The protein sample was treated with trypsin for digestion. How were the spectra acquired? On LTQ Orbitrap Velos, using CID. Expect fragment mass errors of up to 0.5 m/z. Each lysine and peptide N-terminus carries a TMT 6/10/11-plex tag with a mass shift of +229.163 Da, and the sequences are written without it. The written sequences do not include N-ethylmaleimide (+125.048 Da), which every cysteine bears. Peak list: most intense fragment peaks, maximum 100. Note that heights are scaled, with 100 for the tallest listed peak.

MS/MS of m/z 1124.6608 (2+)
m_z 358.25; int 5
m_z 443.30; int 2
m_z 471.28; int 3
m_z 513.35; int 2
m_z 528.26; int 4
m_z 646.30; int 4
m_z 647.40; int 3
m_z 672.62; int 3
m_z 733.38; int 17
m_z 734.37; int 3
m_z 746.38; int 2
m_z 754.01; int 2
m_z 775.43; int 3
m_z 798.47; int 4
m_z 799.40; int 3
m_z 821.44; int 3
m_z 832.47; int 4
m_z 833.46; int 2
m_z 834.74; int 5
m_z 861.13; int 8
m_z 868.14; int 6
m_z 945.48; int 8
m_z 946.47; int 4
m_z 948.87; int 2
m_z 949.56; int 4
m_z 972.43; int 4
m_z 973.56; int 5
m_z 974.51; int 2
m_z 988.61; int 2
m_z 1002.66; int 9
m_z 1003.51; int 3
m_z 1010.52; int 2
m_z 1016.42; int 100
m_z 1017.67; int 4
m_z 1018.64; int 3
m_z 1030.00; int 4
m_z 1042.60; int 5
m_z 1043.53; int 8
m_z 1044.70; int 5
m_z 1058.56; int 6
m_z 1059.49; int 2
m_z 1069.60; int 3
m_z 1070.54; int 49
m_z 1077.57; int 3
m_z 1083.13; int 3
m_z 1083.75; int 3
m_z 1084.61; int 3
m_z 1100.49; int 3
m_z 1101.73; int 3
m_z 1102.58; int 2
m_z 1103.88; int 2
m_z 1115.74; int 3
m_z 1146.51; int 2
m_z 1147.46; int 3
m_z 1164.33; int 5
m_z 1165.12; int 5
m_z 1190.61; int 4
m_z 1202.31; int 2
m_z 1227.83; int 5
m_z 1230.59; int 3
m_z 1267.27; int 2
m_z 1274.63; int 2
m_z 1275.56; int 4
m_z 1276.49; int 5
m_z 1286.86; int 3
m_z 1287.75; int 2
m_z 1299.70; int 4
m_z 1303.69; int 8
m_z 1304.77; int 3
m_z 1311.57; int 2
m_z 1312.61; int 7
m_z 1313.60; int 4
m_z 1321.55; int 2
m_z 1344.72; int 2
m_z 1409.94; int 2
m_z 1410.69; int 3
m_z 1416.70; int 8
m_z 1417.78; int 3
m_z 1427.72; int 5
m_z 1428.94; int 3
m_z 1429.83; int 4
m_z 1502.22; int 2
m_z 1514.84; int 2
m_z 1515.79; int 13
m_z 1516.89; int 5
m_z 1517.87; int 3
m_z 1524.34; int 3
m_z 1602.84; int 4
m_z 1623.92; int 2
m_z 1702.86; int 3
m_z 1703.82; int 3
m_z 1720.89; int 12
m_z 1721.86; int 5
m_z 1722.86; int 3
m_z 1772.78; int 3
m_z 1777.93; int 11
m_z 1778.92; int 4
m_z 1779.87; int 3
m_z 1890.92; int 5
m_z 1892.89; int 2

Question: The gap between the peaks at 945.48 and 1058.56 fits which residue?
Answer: Here the gap is 113.08, a match for leucine or isoleucine (L/I) with its residue mass of 113.08.

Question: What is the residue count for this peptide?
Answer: 19 residues.

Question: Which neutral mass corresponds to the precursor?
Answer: Mass (neutral) 2247.307 Da, computed as (m/z − 1.00728) × 2.

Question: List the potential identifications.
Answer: QLGPPVQQIILVSPMGVSR - confident, 99%

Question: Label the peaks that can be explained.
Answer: b1+ at 358.25, a2+ at 443.30, b2+ at 471.28, b3+ at 528.26, y6+ at 646.30, y7+ at 733.38, y7+ isotope at 734.37, b6+ at 821.44, y8+ at 832.47, y8+ isotope at 833.46, y9+ at 945.48, y9+ isotope at 946.47, b7+ at 949.56, y10+ at 1058.56, b8+ at 1077.57, b9+ at 1190.61, y12+ at 1299.70, b10+ at 1303.69, b10+ isotope at 1304.77, y13-NH3+ at 1410.69, b11+ at 1416.70, b11+ isotope at 1417.78, y13+ at 1427.72, b12+ at 1515.79, b12+ isotope at 1516.89, b13+ at 1602.84, y15+ at 1623.92, y16-H2O+ at 1702.86, y16+ at 1720.89, y16+ isotope at 1721.86, y17+ at 1777.93, y17+ isotope at 1778.92, y18+ at 1890.92

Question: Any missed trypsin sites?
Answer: No missed cleavages.

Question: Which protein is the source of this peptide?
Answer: General vesicular transport factor p115 (Uso1, Q9Z1Z0), residues 152 to 170.